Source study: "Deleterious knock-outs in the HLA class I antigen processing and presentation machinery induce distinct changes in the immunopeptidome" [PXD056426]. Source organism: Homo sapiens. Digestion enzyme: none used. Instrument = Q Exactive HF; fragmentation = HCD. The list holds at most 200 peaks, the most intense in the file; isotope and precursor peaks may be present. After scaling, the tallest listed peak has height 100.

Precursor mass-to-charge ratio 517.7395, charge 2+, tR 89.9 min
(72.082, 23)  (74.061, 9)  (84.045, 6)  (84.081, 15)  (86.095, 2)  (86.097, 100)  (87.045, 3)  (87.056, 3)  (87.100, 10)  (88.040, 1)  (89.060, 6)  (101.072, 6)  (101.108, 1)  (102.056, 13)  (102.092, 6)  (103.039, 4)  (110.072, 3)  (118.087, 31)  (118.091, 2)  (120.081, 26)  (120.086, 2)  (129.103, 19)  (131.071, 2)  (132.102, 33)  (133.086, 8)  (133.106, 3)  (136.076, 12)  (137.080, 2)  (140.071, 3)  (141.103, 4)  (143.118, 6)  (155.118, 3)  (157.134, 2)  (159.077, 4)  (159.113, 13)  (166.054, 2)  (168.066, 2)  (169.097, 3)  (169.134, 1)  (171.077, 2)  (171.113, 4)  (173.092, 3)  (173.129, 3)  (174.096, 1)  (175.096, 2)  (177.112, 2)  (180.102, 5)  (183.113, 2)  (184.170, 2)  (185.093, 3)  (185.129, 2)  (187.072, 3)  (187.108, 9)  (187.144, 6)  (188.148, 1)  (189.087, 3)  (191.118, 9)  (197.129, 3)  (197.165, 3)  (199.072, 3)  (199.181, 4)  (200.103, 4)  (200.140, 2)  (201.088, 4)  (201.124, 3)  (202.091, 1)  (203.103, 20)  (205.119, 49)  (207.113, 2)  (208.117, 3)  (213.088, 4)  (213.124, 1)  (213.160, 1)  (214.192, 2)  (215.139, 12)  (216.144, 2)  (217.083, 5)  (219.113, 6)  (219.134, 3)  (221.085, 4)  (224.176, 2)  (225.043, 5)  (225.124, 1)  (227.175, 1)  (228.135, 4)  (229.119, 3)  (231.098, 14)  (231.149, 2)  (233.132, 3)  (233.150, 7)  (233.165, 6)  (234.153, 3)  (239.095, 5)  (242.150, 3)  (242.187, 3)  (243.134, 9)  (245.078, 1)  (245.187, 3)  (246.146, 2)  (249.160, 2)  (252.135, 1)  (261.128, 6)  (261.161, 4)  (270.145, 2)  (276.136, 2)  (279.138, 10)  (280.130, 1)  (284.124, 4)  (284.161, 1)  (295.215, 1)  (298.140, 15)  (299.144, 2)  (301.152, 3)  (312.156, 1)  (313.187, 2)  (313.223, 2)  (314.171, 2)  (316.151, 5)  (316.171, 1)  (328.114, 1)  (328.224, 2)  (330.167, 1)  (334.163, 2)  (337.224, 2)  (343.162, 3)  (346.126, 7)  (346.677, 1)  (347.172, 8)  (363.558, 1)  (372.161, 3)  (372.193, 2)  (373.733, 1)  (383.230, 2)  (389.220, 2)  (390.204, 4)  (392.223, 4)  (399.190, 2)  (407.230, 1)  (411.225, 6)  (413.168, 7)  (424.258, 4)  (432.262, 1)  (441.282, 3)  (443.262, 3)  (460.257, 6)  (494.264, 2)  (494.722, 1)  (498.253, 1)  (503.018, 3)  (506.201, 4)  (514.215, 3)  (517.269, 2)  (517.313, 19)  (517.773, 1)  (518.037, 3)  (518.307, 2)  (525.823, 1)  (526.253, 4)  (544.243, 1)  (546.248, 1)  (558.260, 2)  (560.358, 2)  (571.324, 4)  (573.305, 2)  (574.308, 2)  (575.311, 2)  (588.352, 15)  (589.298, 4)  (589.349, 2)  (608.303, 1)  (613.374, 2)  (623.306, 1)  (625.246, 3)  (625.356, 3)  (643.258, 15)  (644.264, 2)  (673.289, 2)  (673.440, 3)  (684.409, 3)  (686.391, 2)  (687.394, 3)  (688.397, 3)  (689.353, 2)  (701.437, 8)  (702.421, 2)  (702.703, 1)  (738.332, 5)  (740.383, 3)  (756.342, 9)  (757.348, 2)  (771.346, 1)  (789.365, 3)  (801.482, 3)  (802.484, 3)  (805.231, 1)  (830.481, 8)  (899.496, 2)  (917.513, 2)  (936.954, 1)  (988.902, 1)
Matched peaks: 132.102 y1, 279.138 y2, 392.223 y3, 689.353 y6, 231.098 b2, 346.126 b3, 514.215 b5, 643.258 b6, 756.342 b7, 215.139 y2-CH4SO, 261.128 y2-H2O, 328.224 y3-CH4SO, 625.356 y6-CH4SO, 740.383 y7-CH4SO, 213.088 b2-H2O, 328.114 b3-H2O, 625.246 b6-H2O, 738.332 b7-H2O, 74.061 a1, 203.103 a2, 280.130 internal PAE-H2O, 284.124 internal DPA, 298.140 internal PAE, 314.171 internal AEL, 411.225 internal PAEL, 413.168 internal EDPA, 558.260 internal PAELM[+15.9949], 84.045 immonium E-H2O, 86.097 immonium L/I, 88.040 immonium D, 102.056 immonium E, 87.100 immonium L/I 13C, 133.106 y1 13C, 216.144 y2-CH4SO 13C, 299.144 internal PAE 13C, 644.264 b6 13C, 757.348 b7 13C
Match: TEDPAELM[+15.9949]L 0.99
Molecular formula: C43H71N9O18S
Theoretical neutral mass: 1033.4638 Da
Mass error: +0.6 ppm
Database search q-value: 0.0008
Protein match: Ribosomal biogenesis protein LAS1L (LAS1L, Q9Y4W2)
Species: Homo sapiens
Neutral mass: 1033.464 Da
Stretches of unproven order: T1-E2, P4-A5
Further peaks fit a co-eluting peptide: KIAQFLESV/2 at m/z 517.80, with 118.087 y1, 205.119 y2, 242.187 b2, 313.223 b3, 334.163 y3, 441.282 b4, 588.352 b5, 701.437 b6, 830.481 b7, 917.513 b8